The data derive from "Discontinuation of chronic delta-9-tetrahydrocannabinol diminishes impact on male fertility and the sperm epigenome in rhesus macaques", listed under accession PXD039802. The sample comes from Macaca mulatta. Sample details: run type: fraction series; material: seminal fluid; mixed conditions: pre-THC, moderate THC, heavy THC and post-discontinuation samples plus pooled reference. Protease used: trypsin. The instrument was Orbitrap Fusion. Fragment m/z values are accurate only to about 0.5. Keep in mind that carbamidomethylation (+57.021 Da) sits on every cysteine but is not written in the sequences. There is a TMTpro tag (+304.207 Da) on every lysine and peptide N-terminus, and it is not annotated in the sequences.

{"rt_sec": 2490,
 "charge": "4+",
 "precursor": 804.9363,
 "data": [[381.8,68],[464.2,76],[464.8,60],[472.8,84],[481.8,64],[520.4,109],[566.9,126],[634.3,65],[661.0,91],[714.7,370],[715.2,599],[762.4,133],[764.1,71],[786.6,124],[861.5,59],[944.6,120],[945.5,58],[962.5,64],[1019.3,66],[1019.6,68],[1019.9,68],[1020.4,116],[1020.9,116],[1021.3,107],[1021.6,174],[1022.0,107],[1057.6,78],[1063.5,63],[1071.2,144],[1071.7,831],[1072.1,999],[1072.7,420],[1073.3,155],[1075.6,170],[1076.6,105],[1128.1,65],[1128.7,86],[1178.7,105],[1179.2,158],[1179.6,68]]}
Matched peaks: y6^2 661.0; y13^2 1071.7; y13^3 715.2; y14^2 +I 1128.1; y15^2 +T 1178.7; b2 +SQ 520.4; b3 +N 634.3; b4 +Q 762.4; b5 +V 861.5; b6 +T 962.5; b7 +I 1075.6; b6-H2O 944.6; b7-H2O 1057.6; b7+i 1076.6
Putative peptide: SQNQVTIPSQDQEHGHKENK (prob. 0.90)
Mods: only the fixed ones
Formula: C118[13C]21H225N35[15N]6O45
Mass error: +1.7 ppm
Bonds covered: 7 of 19